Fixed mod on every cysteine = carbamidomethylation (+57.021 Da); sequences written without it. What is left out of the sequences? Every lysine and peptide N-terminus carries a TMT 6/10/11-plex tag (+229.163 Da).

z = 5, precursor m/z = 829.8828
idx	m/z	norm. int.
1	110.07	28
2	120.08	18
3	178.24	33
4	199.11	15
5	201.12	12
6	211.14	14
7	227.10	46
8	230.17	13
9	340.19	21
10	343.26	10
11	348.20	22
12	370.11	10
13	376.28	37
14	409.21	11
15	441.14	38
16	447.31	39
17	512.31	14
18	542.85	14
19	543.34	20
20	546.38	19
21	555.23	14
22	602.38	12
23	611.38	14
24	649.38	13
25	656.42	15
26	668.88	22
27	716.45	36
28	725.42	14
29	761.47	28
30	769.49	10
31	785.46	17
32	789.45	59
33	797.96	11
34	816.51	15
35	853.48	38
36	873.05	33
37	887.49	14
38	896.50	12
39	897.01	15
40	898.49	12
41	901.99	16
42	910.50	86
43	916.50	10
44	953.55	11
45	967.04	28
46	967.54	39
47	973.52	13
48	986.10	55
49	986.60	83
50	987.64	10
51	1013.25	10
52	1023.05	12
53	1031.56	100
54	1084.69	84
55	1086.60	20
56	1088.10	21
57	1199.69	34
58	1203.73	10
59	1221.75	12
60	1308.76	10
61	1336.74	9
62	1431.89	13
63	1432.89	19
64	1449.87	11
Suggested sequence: IAELEMGLLHLQQNIEIPEISLPIHPIITNVAK
Reliability: 99%
Competing matches: nothing close
PTMs: only the fixed ones
Theoretical neutral mass: 4144.3740 Da
Bond coverage: 26 of 32
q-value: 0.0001
Neutral mass: 4144.378 Da
Residues whose order the peaks leave open: A2-E3, P18-E19, S21-L22, P23-I24, T29-N30
Identified fragments: 110.07 -> H immonium, 199.11 -> int PE-CO, 201.12 -> int IS, 211.14 -> int IP, 227.10 -> int PE, 230.17 -> tag ion, 340.19 -> int EIP, 343.26 -> b1, 348.20 -> int PIH, 376.28 -> y1, 447.31 -> y2, 542.85 -> y8^2, 543.34 -> b3, 546.38 -> y3, 602.38 -> y9-H2O^2, 611.38 -> y9^2, 656.42 -> b4, 668.88 -> b10^2, 716.45 -> y11^2, 725.42 -> b11^2, 761.47 -> y5, 785.46 -> b5, 789.45 -> b12^2, 816.51 -> y13^2, 853.48 -> b13^2, 873.05 -> y14^2, 898.49 -> b6-H2O, 901.99 -> b14-NH3^2, 910.50 -> b14^2, 916.50 -> b6, 967.04 -> b15^2, 967.54 -> b15^2 iso1, 973.52 -> b7, 986.10 -> y16^2, 986.60 -> y16^2 iso1, 987.64 -> y7, 1023.05 -> b16-NH3^2, 1031.56 -> b16^2, 1084.69 -> y8, 1086.60 -> b8, 1088.10 -> b17^2, 1199.69 -> b9, 1221.75 -> y9, 1308.76 -> a10, 1336.74 -> b10, 1431.89 -> y11, 1432.89 -> y11 iso1

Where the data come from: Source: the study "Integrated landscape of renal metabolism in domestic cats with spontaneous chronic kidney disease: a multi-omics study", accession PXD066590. Sample organism: Felis catus. Sample details: material: kidney medulla. Peptides were produced with trypsin as the protease. The experiment used Orbitrap Fusion Lumos as its mass spectrometer.